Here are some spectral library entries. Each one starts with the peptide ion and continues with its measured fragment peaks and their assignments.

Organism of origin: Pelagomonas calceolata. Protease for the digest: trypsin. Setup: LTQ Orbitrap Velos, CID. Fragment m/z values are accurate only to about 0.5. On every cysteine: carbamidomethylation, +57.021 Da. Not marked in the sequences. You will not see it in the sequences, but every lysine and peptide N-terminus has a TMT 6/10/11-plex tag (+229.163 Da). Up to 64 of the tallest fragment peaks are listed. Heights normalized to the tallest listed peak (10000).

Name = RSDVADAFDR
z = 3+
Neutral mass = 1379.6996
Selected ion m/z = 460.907
m/z,Height,label
175.0,2184,y1
193.6,545,b1^2
223.2,671,
230.1,1315,
237.1,581,b2^2
246.1,1406,
248.2,1119,
258.6,1912,
294.6,10000,b3^2
295.3,1771,
335.5,490,
344.2,1117,b4^2
345.3,599,
365.4,837,
376.1,1005,
377.0,1418,
379.8,1571,b5^2
388.2,862,
389.1,766,
401.1,861,
402.1,772,
419.0,516,
420.7,558,
421.9,465,
424.7,671,
426.1,682,
428.3,1910,b6-H2O^2
430.2,875,
431.6,984,
433.2,651,
434.1,444,
437.2,7266,y3
438.1,1014,y3 M+1
472.7,677,b7^2
473.4,810,b2
491.3,627,
492.5,444,
508.3,5552,y4
509.3,811,y4 M+1
528.5,844,
532.5,598,
545.1,1153,
546.3,848,
547.0,497,
548.3,660,
554.5,470,
561.5,756,
562.2,461,
562.9,554,
571.3,742,b3-NH3
572.2,677,
602.5,512,
603.8,6470,b9^2
604.5,1986,
610.9,999,
612.1,963,
613.0,1915,
623.3,1151,y5
624.2,660,
626.4,435,
670.4,952,
694.3,994,y6
793.4,2261,y7
794.5,955,y7 M+1
Match confidence: near certain, 99%

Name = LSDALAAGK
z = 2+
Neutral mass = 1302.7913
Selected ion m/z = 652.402
m/z,Height,label
230.2,2788,
315.3,966,a1
343.3,1801,b1
344.3,335,
376.3,1196,y1
377.4,305,y1 M+1
430.3,997,b2
433.3,2795,y2
434.3,546,y2 M+1
447.4,284,
448.3,425,
473.4,368,
504.4,3301,y3
505.4,989,y3 M+1
527.4,449,b3-H2O
532.3,777,
544.5,499,
545.4,10000,b3
546.4,2954,b3 M+1
547.5,404,
561.7,285,
562.4,343,
571.4,265,
574.2,519,
575.4,5122,y4
576.5,879,y4 M+1
602.6,289,
616.4,2996,b4
617.5,681,b4 M+1
618.5,288,
620.4,300,
688.5,1636,y5
689.5,596,y5 M+1
701.4,479,
702.5,266,
727.4,374,
728.5,289,
729.5,3335,b5
730.6,1014,b5 M+1
731.5,453,
742.1,430,
759.6,6948,y6
760.6,3201,y6 M+1
761.5,787,
800.6,2678,b6
801.5,1042,b6 M+1
870.6,306,
871.6,1779,b7
872.5,822,b7 M+1
874.6,840,y7
875.5,312,y7 M+1
876.7,389,
928.7,599,b8
961.6,2379,y8
962.6,1267,y8 M+1
1074.7,619,
1075.7,553,
1129.9,297,
1145.8,1282,
1146.7,3545,
1147.7,1777,
1148.8,1614,
1149.7,1254,
1150.7,669,
Match confidence: near certain, 99%

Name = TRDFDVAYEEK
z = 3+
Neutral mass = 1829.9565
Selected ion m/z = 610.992
m/z,Height,label
230.2,3237,
301.8,2170,b3^2
315.3,1204,
343.2,3188,
355.1,729,
376.3,2979,y1
389.3,1682,
396.8,1046,
424.1,989,
431.0,736,
432.8,10000,b5^2
433.4,2561,
442.3,3582,
443.4,862,
473.5,1072,
482.2,821,b6^2
482.9,807,
505.3,3418,y2
513.7,914,
517.8,3149,b7^2
518.6,2025,
539.5,801,
549.5,1079,
558.2,1433,
570.5,743,
576.6,857,
578.4,1754,
579.5,1433,
580.4,867,
582.2,1226,
584.3,947,
585.4,2262,
586.2,833,
616.5,740,y3-H2O
634.4,2830,y3
635.4,828,y3 M+1
641.8,726,
646.0,1301,
646.9,781,
664.1,2549,b9^2 or y9-H2O^2
687.2,822,
694.5,9204,
695.3,4368,
728.1,2181,
729.3,807,
737.2,970,
744.0,2590,
744.6,844,
762.1,1562,
797.5,1857,y4
801.8,1033,
827.6,983,
829.0,826,
833.0,1826,
835.8,952,
836.7,2817,
837.8,5542,
839.1,1876,
864.5,770,b5
868.6,814,y5
967.6,1906,y6
968.6,1021,y6 M+1
1034.6,850,b7
1064.6,729,y7-H2O
Match confidence: near certain, 99%

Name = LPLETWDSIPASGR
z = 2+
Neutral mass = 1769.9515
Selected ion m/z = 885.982
m/z,Height,label
315.4,1185,a1
343.2,3413,b1
344.4,551,
414.2,743,
447.3,504,
448.4,486,
470.5,559,
487.3,2054,y5
488.5,774,y5 M+1
549.7,674,
553.5,807,b3
597.0,1353,
600.6,562,
642.4,3225,
643.4,1278,
675.6,648,
682.5,1117,b4
683.5,698,
687.4,7812,y7
688.6,2495,y7 M+1
697.4,666,
700.6,487,
710.7,965,
711.6,594,
714.8,643,y13^2
733.4,683,
783.5,704,b5
802.5,509,y8
803.7,576,
806.0,523,
820.7,506,
822.5,478,
827.6,562,
843.8,571,
849.8,471,
852.5,475,
853.8,799,
854.9,644,
856.7,512,
988.7,747,
989.7,487,
1019.0,748,
1084.6,4854,b7
1085.7,2207,b7 M+1
1089.8,1890,
1090.6,693,
1095.5,1591,
1127.7,3713,
1128.9,2053,
1129.9,767,
1171.7,566,b8
1172.8,508,b8 M+1
1192.9,953,
1193.8,469,
1218.5,925,y11
1266.9,497,
1284.8,1019,b9
1285.9,592,b9 M+1
1428.8,10000,y13
1429.8,6826,y13 M+1
1430.7,2507,
1613.0,733,
1614.0,1140,
1616.0,598,
Match confidence: near certain, 99%

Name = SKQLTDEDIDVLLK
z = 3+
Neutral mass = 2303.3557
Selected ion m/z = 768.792
m/z,Height,label
230.1,385,
376.3,1788,y1
387.8,244,
401.8,522,b3^2
458.3,409,b4^2
473.4,478,
489.4,2310,y2
490.4,486,y2 M+1
509.1,573,
516.1,243,
521.5,279,
544.4,269,
557.8,339,
566.5,5264,b6^2
567.6,413,
602.5,2622,y3
603.5,676,y3 M+1
617.2,264,
631.1,1417,b7^2
639.6,249,
640.6,235,
654.0,1257,
679.3,332,
680.0,293,
687.8,247,
688.6,9873,b8^2
689.7,1159,
701.6,1844,y4
702.6,610,y4 M+1
716.7,229,
730.9,311,
793.8,403,
801.8,405,
802.7,10000,b10^2 or b3
803.8,1187,
816.6,1702,y5
817.5,517,y5 M+1
818.6,240,
837.9,273,
851.7,1169,
852.5,4312,
854.0,243,
902.4,261,
906.9,266,
908.8,2712,b12^2
915.6,362,b4
917.0,353,
929.7,1191,y6
930.7,713,y6 M+1
931.6,241,
965.5,978,b13^2
970.4,1151,
974.6,252,
1038.3,260,
1044.7,455,y7
1063.9,230,
1064.8,422,
1065.7,277,
1073.1,345,
1074.2,2397,
1075.2,1038,
1076.0,949,
1173.7,660,y8
1174.8,316,y8 M+1
Match confidence: near certain, 99%